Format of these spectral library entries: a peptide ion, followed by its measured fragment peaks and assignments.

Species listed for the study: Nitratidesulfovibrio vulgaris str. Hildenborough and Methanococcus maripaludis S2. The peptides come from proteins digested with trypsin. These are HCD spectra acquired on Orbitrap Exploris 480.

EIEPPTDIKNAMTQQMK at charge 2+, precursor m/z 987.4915
102.055 27 a1
109.836 24
129.102 29 y1-H2O
147.113 23 y1
197.129 29
215.139 78 a2
225.124 29 b2-H2O
227.103 25
243.135 50 b2
278.154 34 y2
289.114 14
296.161 13 internal PPT
346.209 17
354.167 15 b3-H2O
372.177 23 b3
374.204 18
389.187 15 y3-NH3
402.200 14
406.212 25 y3
411.188 66 internal PPTD
475.253 30
524.275 18 internal PPTDI
534.270 15 y4
588.336 22
635.318 28 y5
652.367 18 internal PPTDIK
663.331 14
663.832 27
729.349 15
753.880 50
766.364 16 y6
793.399 53 y14-NH3++
793.896 81 y14-NH3++ isotope
801.906 220 y14++
802.406 999
837.407 20 y7
839.474 13
849.412 13
857.430 17 y15-H2O++
857.922 93 y15-NH3++
866.929 54
873.464 20
951.446 30 y8
952.445 36
970.480 26
978.985 120 precursor-NH3++
1021.559 16
1022.063 34
1079.535 30 y9
1080.539 42
1188.578 45
1192.618 27 y10
1193.622 48
1198.591 15
1287.643 20
1308.645 22
1326.653 14
1374.677 44
1409.698 14
1503.722 24
1505.741 15 y13
1506.752 55
1574.740 20
1603.808 62
Reliability: 0.99

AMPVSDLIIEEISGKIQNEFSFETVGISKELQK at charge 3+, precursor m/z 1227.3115
127.087 212
129.103 95 y1-H2O
169.134 197
175.090 226 a2
197.129 131
203.086 93 b2
284.162 108 internal PVS
300.137 93 b3
378.166 137 internal FET
388.257 58 y3
399.189 269 internal PVSD
484.279 89
512.274 229 internal PVSDL
517.296 60 y4
583.315 58
625.359 245 internal PVSDLI
696.395 73
714.350 130 b7
732.425 164 y6
738.445 110
827.434 131 b8
845.513 51 y7
867.486 51
902.534 284 y8
940.513 48 b9
996.518 76
1001.600 86 y9
1068.570 70
1094.920 68
1102.658 129 y10
1109.613 64
1113.593 78
1141.630 66
1142.115 119
1154.279 84
1159.952 144 y31+++
1160.287 999
1185.137 97 y21++
1185.625 226
1196.636 48
1219.173 53
1219.651 56
1231.701 80 y11
1233.656 55
1241.666 88 y22++
1306.196 69 y23++
1306.693 196 y23++ isotope
1362.209 65 y24-NH3++
1370.717 131 y24++
1371.215 370 y24++ isotope
1378.777 55 y12
1379.756 49
1418.746 69 y25-NH3++
1427.262 206 y25++
1427.756 595 y25++ isotope
1465.776 75 y13
1483.796 102 y26++
1484.302 289 y26++ isotope
1540.836 76
1598.343 80
1601.849 64
1641.870 206
1691.400 54
1739.923 173
Reliability: 0.99

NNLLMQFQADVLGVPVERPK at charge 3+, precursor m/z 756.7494
101.072 76 imm(Q)
102.056 66 imm(E)
104.053 120 imm(M)
110.072 157
120.081 313 imm(F)
129.103 381 y1-H2O
136.076 178
143.119 72
147.114 85 y1
157.135 59
169.134 69
175.120 123
184.073 97
185.166 207 internal VL-CO
199.182 81
200.141 62
201.125 65
212.067 118 b2-NH3
213.161 147 internal VL
229.094 527 b2
233.166 59
260.109 83 internal MQ
272.173 140
325.151 73 b3-NH3
342.178 436 b3
358.162 58
363.222 171 y6++
410.238 65
455.265 102 b4
521.797 67
537.776 79
586.355 88
636.298 90
681.385 64
709.492 65
712.401 64
725.434 999 y6
749.383 70
777.940 97 y14++
778.435 112 y14++ isotope
812.934 64
824.499 60 y7
832.428 60
832.966 65 y15-H2O++
833.458 107 y15-NH3++
841.968 77 y15++
842.469 133 y15++ isotope
881.527 448 y8
889.451 270
907.496 271 y16++
964.033 174 y17++
964.532 235 y17++ isotope
994.613 214 y9
1028.557 175
1041.592 91
1042.598 150
1074.547 258
1093.696 101
1097.632 61
1149.610 61
1150.603 67
1208.709 98 y11
1279.742 83 y12
1407.805 69 y13
Reliability: 0.99